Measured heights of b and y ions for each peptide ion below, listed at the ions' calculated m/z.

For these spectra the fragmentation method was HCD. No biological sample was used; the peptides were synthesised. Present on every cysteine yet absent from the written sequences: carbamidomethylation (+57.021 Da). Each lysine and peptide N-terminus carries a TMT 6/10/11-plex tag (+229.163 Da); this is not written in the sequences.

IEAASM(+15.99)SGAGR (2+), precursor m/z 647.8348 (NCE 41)
175.12 714 y1
232.14 121 y2
303.18 77 y3
343.25 790 b1
360.20 615 y4
412.19 44 y9^2
447.23 428 y5
472.30 999 b2
543.33 724 b3
614.37 911 b4
681.30 22 y7
701.40 692 b5
752.34 22 y8
823.37 44 y9
848.44 33 b6
935.47 22 b7
952.42 55 y10
992.49 33 b8

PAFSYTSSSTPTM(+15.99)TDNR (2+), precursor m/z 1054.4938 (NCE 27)
175.12 110 y1
289.16 999 y2
398.26 390 b2
404.19 60 y3
505.24 60 y4
545.33 420 b3
632.36 260 b4
795.42 280 b5
850.37 200 y7
896.47 170 b6
983.50 100 b7
1070.54 110 b8
1125.48 80 y10
1157.57 100 b9
1258.62 290 b10
1313.56 90 y12
1476.63 80 y13
1563.66 70 y14
1819.83 80 b15

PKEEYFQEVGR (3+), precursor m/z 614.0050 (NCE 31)
175.12 310 y1
232.14 70 y2
331.21 440 y3
342.74 120 b2^2
407.27 300 b3^2
460.25 70 y4
471.79 480 b4^2
553.32 350 b5^2
588.31 100 y5
626.85 320 b6^2
690.88 410 b7^2
735.38 160 y6
755.40 999 b8^2
757.40 60 y10^2
804.94 220 b9^2
833.45 450 b10^2
898.44 260 y7
1027.48 150 y8
1156.53 80 y9
1252.70 20 b6

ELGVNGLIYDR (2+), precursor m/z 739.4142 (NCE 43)
175.12 999 y1
290.15 70 y2
359.21 599 b1
453.21 80 y3
472.30 170 b2
529.32 400 b3
566.29 50 y4
628.39 200 b4
679.38 20 y5
736.40 50 y6
742.43 140 b5
799.45 390 b6
850.44 50 y7
912.54 140 b7
949.51 20 y8
1006.53 70 y9
1025.62 20 b8
1119.62 70 y10
1303.71 40 b10